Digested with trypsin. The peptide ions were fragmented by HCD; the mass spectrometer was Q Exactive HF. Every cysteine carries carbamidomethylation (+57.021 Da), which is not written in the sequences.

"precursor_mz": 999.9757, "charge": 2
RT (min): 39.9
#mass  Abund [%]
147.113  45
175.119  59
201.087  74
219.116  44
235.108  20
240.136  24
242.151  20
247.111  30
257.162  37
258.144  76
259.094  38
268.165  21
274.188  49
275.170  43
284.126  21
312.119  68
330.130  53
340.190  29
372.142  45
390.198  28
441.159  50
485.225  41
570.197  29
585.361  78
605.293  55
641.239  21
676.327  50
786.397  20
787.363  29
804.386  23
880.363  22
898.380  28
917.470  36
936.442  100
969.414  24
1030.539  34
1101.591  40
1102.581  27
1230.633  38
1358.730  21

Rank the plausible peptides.
[-17.0265]-QEAEEAKEALLQASQDQK (99%)

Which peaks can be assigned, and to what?
y1 +K = 147.113; y2 +Q = 275.170; y3 +D = 390.198; y5 +SQ = 605.293; y6 +A = 676.327; y7 +Q = 804.386; y8 +L = 917.470; y10 +AL = 1101.591; y11 +E = 1230.633; y12 +K = 1358.730; b3 +[-17.0265]-QEA = 312.119; b4 +E = 441.159; b6 +EA = 641.239; b8 +KE = 898.380; b9 +A = 969.414; y2-H2O = 257.162; y2-NH3 = 258.144; y7-NH3 = 787.363; b8-H2O = 880.363; a3 = 284.126; int(EA) = 201.087; int(LQ) = 242.151; int(EE) = 259.094; int(EAE) = 330.130

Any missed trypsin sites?
1; cleavage was missed after K7.